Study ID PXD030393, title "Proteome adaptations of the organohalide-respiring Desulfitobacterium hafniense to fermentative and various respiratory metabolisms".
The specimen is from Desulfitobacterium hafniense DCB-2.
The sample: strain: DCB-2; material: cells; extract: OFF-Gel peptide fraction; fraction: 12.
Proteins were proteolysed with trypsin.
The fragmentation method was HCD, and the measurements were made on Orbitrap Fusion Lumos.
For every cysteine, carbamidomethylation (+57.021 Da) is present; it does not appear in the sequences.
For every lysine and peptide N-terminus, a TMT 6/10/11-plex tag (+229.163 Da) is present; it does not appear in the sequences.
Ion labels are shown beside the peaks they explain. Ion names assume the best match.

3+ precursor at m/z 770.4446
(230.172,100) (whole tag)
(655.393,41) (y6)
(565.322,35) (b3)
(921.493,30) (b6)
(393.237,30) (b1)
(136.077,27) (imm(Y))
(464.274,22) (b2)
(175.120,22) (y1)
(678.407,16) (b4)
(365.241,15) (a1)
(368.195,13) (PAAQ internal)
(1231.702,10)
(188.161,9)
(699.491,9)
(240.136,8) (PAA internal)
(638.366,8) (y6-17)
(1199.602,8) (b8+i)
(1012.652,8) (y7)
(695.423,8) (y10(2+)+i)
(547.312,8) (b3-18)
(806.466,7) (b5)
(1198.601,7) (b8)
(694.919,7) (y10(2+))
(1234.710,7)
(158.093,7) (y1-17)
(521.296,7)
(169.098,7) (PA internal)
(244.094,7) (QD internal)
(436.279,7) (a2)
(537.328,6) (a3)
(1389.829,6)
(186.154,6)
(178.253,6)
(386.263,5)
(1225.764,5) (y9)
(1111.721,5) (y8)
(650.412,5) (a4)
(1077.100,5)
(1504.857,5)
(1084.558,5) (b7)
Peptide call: YATLQDYNVKPAAQIR
Reliability: firm, 99%
Next best: none
PTMs: only the fixed ones; Formula: C99[13C]8H171N25[15N]2O29; Monoisotopic mass: 2308.2945 Da; Mass error: +7.6 ppm; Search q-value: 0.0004